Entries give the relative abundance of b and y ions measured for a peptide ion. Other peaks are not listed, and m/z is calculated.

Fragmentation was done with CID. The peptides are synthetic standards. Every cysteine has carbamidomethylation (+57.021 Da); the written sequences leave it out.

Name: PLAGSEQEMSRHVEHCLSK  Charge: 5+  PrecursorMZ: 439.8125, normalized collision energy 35
147.113|2 [y(1)]
174.118|1 [y(3)^2]
211.144|6 [b(2)]
215.444|1 [y(5)^3]
234.145|4 [y(2)]
254.133|6 [y(4)^2]
258.459|2 [y(6)^3]
282.181|3 [b(3)]
291.481|2 [y(7)^3]
322.663|3 [y(5)^2]
337.168|2 [y(8)^3]
339.203|9 [b(4)]
347.229|5 [y(3)]
387.184|3 [y(6)^2]
389.201|3 [y(9)^3]
418.212|15 [y(10)^3]
426.235|16 [b(5)]
461.892|35 [y(11)^3]
505.248|100 [y(8)^2]
507.260|6 [y(4)]
517.912|4 [b(14)^3]
555.277|10 [b(6)]
563.599|7 [b(15)^3]
583.298|1 [y(9)^2]
590.607|5 [y(14)^3]
593.780|3 [b(11)^2]
619.617|6 [y(15)^3]
626.814|1 [y(10)^2]
638.625|9 [y(16)^3]
644.318|2 [y(5)]
654.637|1 [b(17)^3]
662.304|4 [y(17)^3]
662.309|4 [b(12)^2]
683.336|2 [b(7)]
683.647|2 [b(18)^3]
692.335|2 [y(11)^2]
756.856|1 [y(12)^2]
773.361|1 [y(6)]
776.365|1 [b(14)^2]
812.378|1 [b(8)]
872.429|1 [y(7)]
943.419|1 [b(9)]
957.433|1 [y(16)^2]
1009.488|1 [y(8)]
1030.451|1 [b(10)]

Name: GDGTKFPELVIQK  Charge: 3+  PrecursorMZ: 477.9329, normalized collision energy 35
147.113|2 [y(1)]
173.056|9 [b(2)]
194.631|1 [y(3)^2]
230.077|1 [b(3)]
230.114|1 [b(5)^2]
244.166|6 [y(4)^2]
275.171|3 [y(2)]
300.708|20 [y(5)^2]
303.648|1 [b(6)^2]
331.125|2 [b(4)]
352.174|2 [b(7)^2]
365.229|1 [y(6)^2]
388.255|39 [y(3)]
413.755|32 [y(7)^2]
416.695|10 [b(8)^2]
459.220|6 [b(5)]
473.237|1 [b(9)^2]
487.289|42 [y(8)^2]
487.324|42 [y(4)]
522.772|12 [b(10)^2]
551.337|16 [y(9)^2]
579.314|2 [b(11)^2]
600.408|37 [y(5)]
601.861|16 [y(10)^2]
606.288|5 [b(6)]
630.372|100 [y(11)^2]
643.343|3 [b(12)^2]
703.341|1 [b(7)]
729.451|5 [y(6)]
826.503|3 [y(7)]
832.384|4 [b(8)]
945.468|2 [b(9)]
973.572|1 [y(8)]
1044.536|1 [b(10)]
1157.620|1 [b(11)]

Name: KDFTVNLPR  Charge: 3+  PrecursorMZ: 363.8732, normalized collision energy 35
136.589|3 [y(2)^2]
175.119|15 [y(1)]
193.132|2 [y(3)^2]
196.102|1 [b(3)^2]
244.129|12 [b(2)]
250.153|57 [y(4)^2]
272.172|35 [y(2)]
296.160|48 [b(5)^2]
299.687|7 [y(5)^2]
350.211|13 [y(6)^2]
353.182|17 [b(6)^2]
385.256|23 [y(3)]
391.198|3 [b(3)]
409.724|26 [b(7)^2]
458.250|9 [b(8)^2]
481.259|7 [y(8)^2]
492.245|39 [b(4)]
499.299|100 [y(4)]
591.314|30 [b(5)]
598.367|5 [y(5)]
699.415|1 [y(6)]
705.357|4 [b(6)]
818.441|1 [b(7)]

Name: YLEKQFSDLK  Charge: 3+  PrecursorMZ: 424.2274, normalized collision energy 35
147.113|2 [y(1)]
231.632|1 [y(4)^2]
260.197|55 [y(2)]
267.650|1 [b(4)^2]
277.155|32 [b(2)]
305.166|2 [y(5)^2]
331.679|2 [b(5)^2]
369.195|2 [y(6)^2]
375.224|3 [y(3)]
405.213|4 [b(6)^2]
406.197|5 [b(3)]
433.243|3 [y(7)^2]
448.729|1 [b(7)^2]
462.256|9 [y(4)]
497.764|100 [y(8)^2]
506.243|60 [b(8)^2]
534.292|3 [b(4)]
554.306|23 [y(9)^2]
562.785|1 [b(9)^2]
609.324|7 [y(5)]
662.351|2 [b(5)]
737.383|3 [y(6)]
809.419|1 [b(6)]
865.478|1 [y(7)]
896.451|1 [b(7)]
994.520|1 [y(8)]
1011.478|1 [b(8)]